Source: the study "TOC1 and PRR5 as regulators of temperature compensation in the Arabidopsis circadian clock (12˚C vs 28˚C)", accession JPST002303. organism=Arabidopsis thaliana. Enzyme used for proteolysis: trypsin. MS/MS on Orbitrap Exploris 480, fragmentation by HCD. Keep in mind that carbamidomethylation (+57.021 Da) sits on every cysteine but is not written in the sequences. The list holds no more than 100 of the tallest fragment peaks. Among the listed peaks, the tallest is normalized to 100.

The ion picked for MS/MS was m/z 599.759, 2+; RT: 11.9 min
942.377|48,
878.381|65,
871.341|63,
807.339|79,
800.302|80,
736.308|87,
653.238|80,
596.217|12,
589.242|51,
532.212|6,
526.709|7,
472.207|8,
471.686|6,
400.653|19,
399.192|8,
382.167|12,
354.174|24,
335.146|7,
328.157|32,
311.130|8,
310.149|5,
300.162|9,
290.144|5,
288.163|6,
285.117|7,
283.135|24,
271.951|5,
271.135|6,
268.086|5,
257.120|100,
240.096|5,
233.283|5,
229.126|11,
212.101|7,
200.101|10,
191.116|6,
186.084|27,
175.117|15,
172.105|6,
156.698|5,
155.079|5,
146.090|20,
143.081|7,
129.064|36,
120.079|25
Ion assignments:
| m/z | ion |
|---|---|
| 257.120 | b(3) |
| 736.308 | y(6)-CH4SO |
| 653.238 | y(5) |
| 800.302 | y(6) |
| 807.339 | y(7)-CH4SO |
| 878.381 | y(8)-CH4SO |
| 871.341 | y(7) |
| 589.242 | y(5)-CH4SO |
| 942.377 | y(8) |
| 129.064 | b(2) |
| 328.157 | b(4) |
| 186.084 | internal GQ |
| 120.079 | Imm-F |
| 400.653 | y(6)²⁺ |
| 175.117 | y(1) |
| 596.217 | y(4) |
| 382.167 | b(5)-NH3 |
| 229.126 | a(3) |
| 200.101 | internal QA |
| 300.162 | a(4) |
| 399.192 | b(5) |
| 311.130 | b(4)-NH3 |
| 143.081 | internal AA |
| 335.146 | y(2) |
| 271.135 | internal QAA |
| 172.105 | internal QA-CO |
| 290.144 | internal AAF |
| 310.149 | b(4)-H2O |
| 240.096 | b(3)-NH3 |
Putative peptide: AGQAAFGNM[Oxidation]CR
Estimated confidence: 99%
Modifications: oxidation on M9 | Cleavages seen: 8 of 10 | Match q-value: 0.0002 | Measured neutral mass: 1197.503 Da